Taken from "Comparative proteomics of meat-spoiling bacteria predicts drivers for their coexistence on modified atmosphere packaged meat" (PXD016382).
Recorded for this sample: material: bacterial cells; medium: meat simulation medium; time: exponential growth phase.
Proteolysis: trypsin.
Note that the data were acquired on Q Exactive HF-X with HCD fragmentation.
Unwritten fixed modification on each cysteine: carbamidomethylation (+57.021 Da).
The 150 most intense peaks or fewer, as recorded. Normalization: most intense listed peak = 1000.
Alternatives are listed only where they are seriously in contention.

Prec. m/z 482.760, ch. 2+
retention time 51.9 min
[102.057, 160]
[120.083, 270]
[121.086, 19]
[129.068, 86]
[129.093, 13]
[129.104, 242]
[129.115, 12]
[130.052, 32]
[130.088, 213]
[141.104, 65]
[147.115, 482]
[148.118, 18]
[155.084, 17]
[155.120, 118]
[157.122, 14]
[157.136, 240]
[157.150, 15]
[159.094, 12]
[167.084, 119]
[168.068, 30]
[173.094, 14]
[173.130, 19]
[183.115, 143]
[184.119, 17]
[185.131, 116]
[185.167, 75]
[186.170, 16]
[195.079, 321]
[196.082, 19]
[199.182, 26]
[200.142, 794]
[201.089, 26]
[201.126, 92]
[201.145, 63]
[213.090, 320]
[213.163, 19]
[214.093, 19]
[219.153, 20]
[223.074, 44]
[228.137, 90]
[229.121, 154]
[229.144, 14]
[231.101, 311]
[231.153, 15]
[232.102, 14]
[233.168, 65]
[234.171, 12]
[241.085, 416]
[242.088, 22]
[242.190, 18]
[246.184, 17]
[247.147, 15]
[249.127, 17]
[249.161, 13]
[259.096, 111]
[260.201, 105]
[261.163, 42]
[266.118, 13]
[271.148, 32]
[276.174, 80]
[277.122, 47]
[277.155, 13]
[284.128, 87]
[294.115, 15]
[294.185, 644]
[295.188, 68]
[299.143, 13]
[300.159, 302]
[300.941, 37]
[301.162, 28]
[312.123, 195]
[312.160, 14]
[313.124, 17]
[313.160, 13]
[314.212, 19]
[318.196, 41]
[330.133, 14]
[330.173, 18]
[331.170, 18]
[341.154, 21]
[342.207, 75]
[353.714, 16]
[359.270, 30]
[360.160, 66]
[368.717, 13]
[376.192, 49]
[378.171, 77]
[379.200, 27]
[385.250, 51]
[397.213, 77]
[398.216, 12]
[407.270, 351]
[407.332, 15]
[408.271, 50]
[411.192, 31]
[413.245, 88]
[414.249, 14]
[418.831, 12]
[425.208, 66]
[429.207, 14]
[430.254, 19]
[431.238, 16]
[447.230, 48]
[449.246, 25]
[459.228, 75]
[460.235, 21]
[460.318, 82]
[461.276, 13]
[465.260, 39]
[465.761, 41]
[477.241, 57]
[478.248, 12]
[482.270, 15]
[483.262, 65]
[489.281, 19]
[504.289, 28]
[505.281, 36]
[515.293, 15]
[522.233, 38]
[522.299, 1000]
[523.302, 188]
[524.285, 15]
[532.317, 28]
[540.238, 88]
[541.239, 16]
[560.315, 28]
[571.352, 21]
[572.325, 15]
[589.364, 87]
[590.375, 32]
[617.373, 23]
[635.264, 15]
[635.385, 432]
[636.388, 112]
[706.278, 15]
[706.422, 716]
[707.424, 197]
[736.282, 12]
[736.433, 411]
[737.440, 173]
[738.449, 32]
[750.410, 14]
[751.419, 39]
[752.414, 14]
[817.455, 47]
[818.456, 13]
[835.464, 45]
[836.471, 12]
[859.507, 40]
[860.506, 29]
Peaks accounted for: y1 +K 147.12, y2 +F 294.19, y3 +L 407.27, y4 +D 522.30, y5 +L 635.39, y5(2+) 318.20, y6 +A 706.42, y6(2+) 353.71, y7 +E 835.46, b2 +EE 259.10, b3 +A 330.13, y1-18 129.10, y1-17 130.09, y2-18 276.17, y2-17 277.16, y4-18 504.29, y5-18 617.37, y7-18 817.46, b2-18 241.09, b3-18 312.12, b4-18 425.21, b5-18 540.24, a1 102.06, a2 231.10, int(AL-28) 157.14, int(EA-28) 173.09, int(AL) 185.13, int(EA) 201.09, int(LD-28) 201.13, int(LD) 229.12, int(LF-28) 233.17, int(LF) 261.16, int(ALD) 300.16, int(LDL) 342.21, int(DLF) 376.19, int(ALDL) 413.25, int(EALD) 429.21, int(LDLF) 489.28, imm F 120.08, imm F 13C 121.09, y1 13C 148.12, a2 13C 232.10, int(LF-28) 13C 234.17, b2-18 13C 242.09, y2 13C 295.19, int(ALD) 13C 301.16, b3-18 13C 313.12, y3 13C 408.27, int(ALDL) 13C 414.25, y4 13C 523.30, b5-18 13C 541.24, y5 13C 636.39, y6 13C 707.42, y7-18 13C 818.46, y7 13C 836.47
Candidate: EEALDLFK
Match probability: 0.99
Could also be: none
Formula: C44H69N9O15
Calculated monoisotopic mass: 963.4913 Da
Explained intensity: 61%
Organism: Carnobacterium divergens
Measured neutral mass: 963.505 Da
Stretches of unproven order: none
Further peaks fit a co-eluting peptide: NIFETVIK (2+, m/z 482.29): b2 228.14, y2 260.20, y3 359.27, y4 460.32, y5 589.36, y6 736.43